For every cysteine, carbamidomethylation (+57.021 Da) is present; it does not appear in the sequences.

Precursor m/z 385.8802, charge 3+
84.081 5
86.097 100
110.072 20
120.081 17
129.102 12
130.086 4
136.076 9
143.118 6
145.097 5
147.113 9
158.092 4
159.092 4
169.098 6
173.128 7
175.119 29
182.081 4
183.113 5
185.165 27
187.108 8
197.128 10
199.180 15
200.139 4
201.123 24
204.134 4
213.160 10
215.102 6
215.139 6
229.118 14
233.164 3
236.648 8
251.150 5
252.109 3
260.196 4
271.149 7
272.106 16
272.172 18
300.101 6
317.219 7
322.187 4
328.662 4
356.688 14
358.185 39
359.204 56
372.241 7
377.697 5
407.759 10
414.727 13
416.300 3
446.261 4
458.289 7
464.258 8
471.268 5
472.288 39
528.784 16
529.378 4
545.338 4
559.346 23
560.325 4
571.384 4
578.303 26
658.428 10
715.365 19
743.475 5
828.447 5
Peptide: VDLLHNAAFR (confidence 99%)
PTMs: none; Formula: C52H82N16O14; Precursor mass error: -0.8 ppm; Share of listed intensity explained: 46%; Backbone bonds with an ion: 8 of 9; Protein match: Cytochrome b-c1 complex subunit 2, mitochondrial (PSYICH_LOCUS1411, A0A9P0G6Y1); Position in protein: 168-177; Taxon: Psylliodes chrysocephalus; Neutral mass: 1154.619 Da; Cleavage: one end was not made by the enzyme
Matched peaks: 86.097 imm. L/I, 110.072 imm. H, 120.081 imm. F, 158.092 y1-NH3, 175.119 y1, 187.108 a2, 201.123 int DL-CO, 215.102 b2, 229.118 int DL, 251.150 int LH, 252.109 int HN, 322.187 y2, 358.185 y6++, 414.727 y7++, 464.258 y4, 471.268 y8++, 528.784 y9++, 578.303 y5, 715.365 y6, 828.447 y7

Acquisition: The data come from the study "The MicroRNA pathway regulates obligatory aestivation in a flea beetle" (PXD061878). organism=Psylliodes chrysocephalus. Recorded for this sample: material: whole body, adult females (pool of 4). The protease used was trypsin. Setup: Q Exactive, HCD.